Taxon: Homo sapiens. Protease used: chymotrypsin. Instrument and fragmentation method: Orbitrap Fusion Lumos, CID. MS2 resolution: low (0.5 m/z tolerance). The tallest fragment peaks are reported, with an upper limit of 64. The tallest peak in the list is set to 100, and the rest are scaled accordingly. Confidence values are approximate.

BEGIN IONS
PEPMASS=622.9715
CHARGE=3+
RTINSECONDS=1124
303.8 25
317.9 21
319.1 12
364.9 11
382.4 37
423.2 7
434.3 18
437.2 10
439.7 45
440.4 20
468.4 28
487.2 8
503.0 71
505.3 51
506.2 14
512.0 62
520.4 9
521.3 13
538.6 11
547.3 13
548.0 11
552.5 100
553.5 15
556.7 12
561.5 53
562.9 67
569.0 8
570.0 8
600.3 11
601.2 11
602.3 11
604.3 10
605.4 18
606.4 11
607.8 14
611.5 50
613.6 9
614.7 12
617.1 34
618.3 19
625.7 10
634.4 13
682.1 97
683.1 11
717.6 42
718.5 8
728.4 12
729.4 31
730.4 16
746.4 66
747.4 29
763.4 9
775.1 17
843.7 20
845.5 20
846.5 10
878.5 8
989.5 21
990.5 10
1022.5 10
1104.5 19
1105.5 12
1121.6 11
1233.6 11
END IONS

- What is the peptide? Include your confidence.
    IRHNIEDGSVQLADHY	almost certain

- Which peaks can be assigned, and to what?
  434.3 = y3, 505.3 = y4, 618.3 = y5, 746.4 = y6, 845.5 = y7, 423.2 = y7^2, 989.5 = y9, 1104.5 = y10, 1233.6 = y11, 521.3 = b4, 634.4 = b5, 317.9 = b5^2, 763.4 = b6, 382.4 = b6^2, 878.5 = b7, 439.7 = b7^2, 468.4 = b8^2, 1022.5 = b9, 512.0 = b9^2, 1121.6 = b10, 561.5 = b10^2, 625.7 = b11^2, 682.1 = b12^2, 717.6 = b13^2, 775.1 = b14^2, 843.7 = b15^2, 562.9 = b15^3, 487.2 = y4-H2O, 728.4 = y6-H2O, 729.4 = y6-NH3, 503.0 = b9-H2O^2, 552.5 = y10^2 or b10-H2O^2, 506.2 = y4 13C, 730.4 = y6-NH3 13C, 747.4 = y6 13C, 846.5 = y7 13C, 990.5 = y9 13C, 1105.5 = y10 13C

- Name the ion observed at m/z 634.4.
  m/z 634.4 represents b5, namely the first 5 residues (IRHNI), charge 1+.